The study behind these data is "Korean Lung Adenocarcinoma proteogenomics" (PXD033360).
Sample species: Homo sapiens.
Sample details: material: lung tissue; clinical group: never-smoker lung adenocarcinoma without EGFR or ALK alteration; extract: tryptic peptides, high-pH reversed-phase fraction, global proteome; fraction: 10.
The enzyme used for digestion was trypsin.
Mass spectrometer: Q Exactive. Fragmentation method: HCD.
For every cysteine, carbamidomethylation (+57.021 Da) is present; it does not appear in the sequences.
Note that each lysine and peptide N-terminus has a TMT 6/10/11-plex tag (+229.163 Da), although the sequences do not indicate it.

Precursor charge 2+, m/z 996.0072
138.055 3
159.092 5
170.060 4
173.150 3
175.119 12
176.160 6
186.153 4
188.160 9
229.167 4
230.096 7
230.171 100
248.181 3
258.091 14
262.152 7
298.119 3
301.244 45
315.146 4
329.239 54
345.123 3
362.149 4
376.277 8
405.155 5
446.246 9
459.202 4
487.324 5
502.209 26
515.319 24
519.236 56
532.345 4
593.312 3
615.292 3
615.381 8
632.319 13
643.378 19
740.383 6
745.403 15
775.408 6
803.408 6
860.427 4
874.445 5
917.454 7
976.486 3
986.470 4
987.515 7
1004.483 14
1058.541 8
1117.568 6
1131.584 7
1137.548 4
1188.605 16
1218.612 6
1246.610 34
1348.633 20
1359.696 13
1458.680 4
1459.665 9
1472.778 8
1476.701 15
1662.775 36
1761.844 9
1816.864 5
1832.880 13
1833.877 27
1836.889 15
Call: VWQCGGSLEIIPCSR
Est. probability: 99%
PTMs: only the fixed ones
Precursor mass error: +1.6 ppm
Organism: Homo sapiens
Observed mass: 1990.000 Da
Stretches of unproven order: P12-C13
Matched peaks: 175.119 is y1; 262.152 is y2; 519.236 is y4; 632.319 is y5; 745.403 is y6; 874.445 is y7; 1131.584 is y10; 1188.605 is y11; 1348.633 is y12; 1476.701 is y13; 1662.775 is y14; 329.239 is b1; 515.319 is b2; 643.378 is b3; 803.408 is b4; 860.427 is b5; 917.454 is b6; 1004.483 is b7; 1117.568 is b8; 1246.610 is b9; 1359.696 is b10; 1472.778 is b11; 405.155 is y3-17; 502.209 is y4-17; 615.292 is y5-17; 1458.680 is y13-18; 1459.665 is y13-17; 986.470 is b7-18; 301.244 is a1; 487.324 is a2; 615.381 is a3; 775.408 is a4; 976.486 is a7; 1218.612 is a9; 230.096 is int(PC-28); 258.091 is int(PC); 315.146 is int(WQ); 345.123 is int(PCS); 159.092 is Imm-W; 230.171 is whole tag